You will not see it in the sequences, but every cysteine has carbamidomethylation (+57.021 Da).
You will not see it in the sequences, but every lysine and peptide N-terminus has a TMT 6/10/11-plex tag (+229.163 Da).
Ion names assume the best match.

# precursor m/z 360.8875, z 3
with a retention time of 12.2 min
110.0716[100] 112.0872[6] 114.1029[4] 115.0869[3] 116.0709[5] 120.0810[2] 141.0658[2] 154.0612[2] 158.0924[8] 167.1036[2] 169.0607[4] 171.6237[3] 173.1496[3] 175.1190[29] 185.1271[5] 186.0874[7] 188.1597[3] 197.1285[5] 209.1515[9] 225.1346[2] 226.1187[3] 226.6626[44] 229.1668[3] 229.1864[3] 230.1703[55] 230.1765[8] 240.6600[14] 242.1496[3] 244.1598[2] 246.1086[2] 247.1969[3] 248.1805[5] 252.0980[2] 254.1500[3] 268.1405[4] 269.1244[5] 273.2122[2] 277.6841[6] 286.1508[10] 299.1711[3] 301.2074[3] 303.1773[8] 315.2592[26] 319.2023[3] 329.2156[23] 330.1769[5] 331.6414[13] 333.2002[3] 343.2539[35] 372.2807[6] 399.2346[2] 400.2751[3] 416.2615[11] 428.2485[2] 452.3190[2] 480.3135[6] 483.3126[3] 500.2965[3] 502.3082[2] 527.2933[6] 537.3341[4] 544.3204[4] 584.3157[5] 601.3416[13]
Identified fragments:
175.1190: y1 +R
303.1773: y2 +Q
416.2615: y3 +L
544.3204: y4 +Q
601.3416: y5 +G
343.2539: b1 +L
480.3135: b2 +H
240.6600: b2^2+
537.3341: b3 +G
333.2002: b4^2+ +Q
158.0924: y1-17
286.1508: y2-17
399.2346: y3-17
527.2933: y4-17
584.3157: y5-17
315.2592: a1
452.3190: a2
186.0874: int. GQ
242.1496: int. QL
299.1711: int. GQL
110.0716: Imm-H
112.0872: Imm-R-17
230.1703: cleaved tag
Suggested sequence: LHGQLQR
P(correct): 99%
Modifications: only the fixed ones; Monoisotopic mass: 1079.6403 Da; Error: +0.4 ppm; Explained intensity: 62%; Cleavages seen: 6 of 6; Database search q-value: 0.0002; Protein match: Exportin-4 (XPO4, Q9C0E2); Protein positions: 507-513

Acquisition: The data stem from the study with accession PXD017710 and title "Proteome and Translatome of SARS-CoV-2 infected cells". Sample origin: Homo sapiens. Conditions of this sample: run type: fraction series; material: cells; fraction: 5. Digestion protease: trypsin. The instrument in this experiment was Q Exactive HF; ions were fragmented by HCD.